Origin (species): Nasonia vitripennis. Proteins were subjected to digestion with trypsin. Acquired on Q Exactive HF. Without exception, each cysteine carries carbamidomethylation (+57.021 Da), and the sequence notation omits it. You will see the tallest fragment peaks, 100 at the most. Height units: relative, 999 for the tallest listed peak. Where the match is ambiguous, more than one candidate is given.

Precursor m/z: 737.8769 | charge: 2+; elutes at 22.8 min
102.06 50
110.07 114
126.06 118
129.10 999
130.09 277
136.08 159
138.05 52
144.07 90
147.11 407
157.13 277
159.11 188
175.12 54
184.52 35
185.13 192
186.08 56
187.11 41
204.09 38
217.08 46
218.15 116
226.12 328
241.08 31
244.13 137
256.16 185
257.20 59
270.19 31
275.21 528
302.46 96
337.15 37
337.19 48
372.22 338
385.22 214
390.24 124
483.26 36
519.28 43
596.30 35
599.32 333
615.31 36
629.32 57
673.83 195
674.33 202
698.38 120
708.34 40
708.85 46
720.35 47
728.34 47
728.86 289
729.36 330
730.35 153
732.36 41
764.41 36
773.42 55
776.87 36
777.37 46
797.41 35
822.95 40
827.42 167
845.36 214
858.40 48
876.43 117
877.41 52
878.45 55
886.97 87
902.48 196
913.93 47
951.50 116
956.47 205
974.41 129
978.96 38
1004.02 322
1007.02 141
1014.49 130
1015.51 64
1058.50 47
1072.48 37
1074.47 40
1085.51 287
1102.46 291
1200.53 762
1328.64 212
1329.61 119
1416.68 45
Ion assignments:
y1+ +K: 147.11
y2+ +K: 275.21
y3+ +D: 390.24
y4+ +E: 519.28
y6+ +EE: 777.37
y7+ +V: 876.43
b2+ +RL: 270.19
b3+ +D: 385.22
b5+ +VD: 599.32
b6+ +V: 698.38
b7+ +E: 827.42
b8+ +E: 956.47
b9+ +E: 1085.51
b10+ +D: 1200.53
b11+ +K: 1328.64
y1-H2O+: 129.10
y1-NH3+: 130.09
y2-H2O+: 257.20
y3-H2O+: 372.22
precursor-H2O++: 728.86
precursor-NH3++: 729.36
int. DK: 244.13
imm. E: 102.06
Proposed sequence: RLDVDVEEEDKK
Match probability: 0.90
Formula: C61H103N17O25 | Calculated mass: 1473.7311 Da | Precursor error: +5.5 ppm | Intensity explained: 52% | Cleavages seen: 9 of 11 | Taxon: Nasonia vitripennis | Neutral mass: 1473.739 Da | Order not fixed by the main ion series: R1-L2, V4-D5